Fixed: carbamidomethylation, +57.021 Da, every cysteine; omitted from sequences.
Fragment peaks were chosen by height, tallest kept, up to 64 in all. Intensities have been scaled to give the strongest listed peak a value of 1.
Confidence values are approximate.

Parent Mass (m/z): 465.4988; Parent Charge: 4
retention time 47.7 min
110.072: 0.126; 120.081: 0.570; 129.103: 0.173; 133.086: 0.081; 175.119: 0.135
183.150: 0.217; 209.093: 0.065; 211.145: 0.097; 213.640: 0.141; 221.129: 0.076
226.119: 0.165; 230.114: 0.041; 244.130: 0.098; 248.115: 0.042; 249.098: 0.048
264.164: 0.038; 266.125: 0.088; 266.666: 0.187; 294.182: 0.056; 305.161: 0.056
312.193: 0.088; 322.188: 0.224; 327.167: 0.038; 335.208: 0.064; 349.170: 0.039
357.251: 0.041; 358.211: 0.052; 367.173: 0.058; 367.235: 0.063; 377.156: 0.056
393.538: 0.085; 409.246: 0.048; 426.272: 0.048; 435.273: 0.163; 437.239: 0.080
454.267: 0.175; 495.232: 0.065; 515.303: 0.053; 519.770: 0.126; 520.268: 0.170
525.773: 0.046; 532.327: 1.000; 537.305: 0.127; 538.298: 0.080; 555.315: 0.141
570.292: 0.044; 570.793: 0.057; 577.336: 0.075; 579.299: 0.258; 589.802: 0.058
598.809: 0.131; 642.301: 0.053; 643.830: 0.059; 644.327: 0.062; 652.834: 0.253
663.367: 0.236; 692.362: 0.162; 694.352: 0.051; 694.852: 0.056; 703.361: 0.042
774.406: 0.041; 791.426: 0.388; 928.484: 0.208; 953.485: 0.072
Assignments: {"y1 +R": 175.12, "y2 +F": 322.19, "y3 +L": 435.27, "y4 +P": 532.33, "y4++": 266.67, "y5 +M": 663.37, "y6 +Q": 791.43, "y7 +H": 928.48, "y9++ +TQ": 579.30, "y10++ +F": 652.83, "y11++ +T": 703.36, "b2 +DK": 244.13, "b4 +PI": 454.27, "b5 +T": 555.32, "b10++": 598.81, "y2-NH3": 305.16, "y4-NH3": 515.30, "y6-NH3": 774.41, "y8-NH3++": 520.27, "y9-H2O++": 570.29, "y10-H2O++": 643.83, "y10-NH3++": 644.33, "y11-H2O++": 694.35, "b2-H2O": 226.12, "b4-NH3": 437.24, "b5-H2O": 537.31, "b9-H2O++": 525.77, "b10-H2O++": 589.80, "a4": 426.27, "int(PI-CO)": 183.15, "int(PI)": 211.15, "int(TQ)": 230.11, "int(QH)": 266.13, "int(PIT-H2O)": 294.18, "int(PIT)": 312.19, "int(PLF)": 358.21, "int(TQH)": 367.17, "int(TQHQ)": 495.23, "H immonium": 110.07, "F immonium": 120.08, "y9-H2O++ iso1": 570.79, "y11-H2O++ iso1": 694.85}
Sequence: DKPITFTQHQMPLFR
How sure: very high, 98%
Could also be: none in contention
Modifications: none
Chemical formula: C85H131N23O22S
Calculated mass: 1857.9560 Da
Intensity explained: 79%
Bonds covered: 11 of 14
Protein's organism: Homo sapiens
Observed mass: 1857.966 Da

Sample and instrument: The sample was taken from Homo sapiens. Cleaved with trypsin. The spectra were recorded with HCD fragmentation.